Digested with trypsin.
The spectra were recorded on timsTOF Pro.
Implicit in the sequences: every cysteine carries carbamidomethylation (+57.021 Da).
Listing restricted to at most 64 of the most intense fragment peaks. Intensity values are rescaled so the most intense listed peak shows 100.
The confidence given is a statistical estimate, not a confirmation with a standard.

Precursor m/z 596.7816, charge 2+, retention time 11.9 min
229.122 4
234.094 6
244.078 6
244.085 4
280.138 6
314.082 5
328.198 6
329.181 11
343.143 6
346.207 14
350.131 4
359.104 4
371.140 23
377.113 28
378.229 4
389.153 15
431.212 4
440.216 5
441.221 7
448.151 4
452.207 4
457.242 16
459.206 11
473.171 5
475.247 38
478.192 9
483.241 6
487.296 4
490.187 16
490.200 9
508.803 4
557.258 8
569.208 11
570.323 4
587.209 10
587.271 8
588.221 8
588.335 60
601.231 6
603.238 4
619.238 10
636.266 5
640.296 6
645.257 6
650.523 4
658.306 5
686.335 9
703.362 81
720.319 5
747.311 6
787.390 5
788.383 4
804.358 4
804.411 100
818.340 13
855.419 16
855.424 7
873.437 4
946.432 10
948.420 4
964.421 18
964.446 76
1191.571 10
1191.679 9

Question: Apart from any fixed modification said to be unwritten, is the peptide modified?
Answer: Negative.

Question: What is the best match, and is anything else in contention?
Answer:
1) EVCTDLEQAK - 99%

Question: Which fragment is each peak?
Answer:
ion	m/z
y3	346.207
y4	475.247
y5	588.335
y6	703.362
y7	804.411
y8	964.446
b2	229.122
b3	389.153
b4	490.200
y3-H2O	328.198
y3-NH3	329.181
y4-H2O	457.242
y5-H2O	570.323
y6-NH3	686.335
y7-NH3	787.390
y8-H2O	946.432
b3-H2O	371.140
b5-H2O	587.209
internal-CTD-H2O	359.104
internal-CTD	377.113
internal-TDLE	459.206

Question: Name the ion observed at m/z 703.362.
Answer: The identity of the m/z 703.362 peak is y6: the last 6 residues (DLEQAK), charge 1+.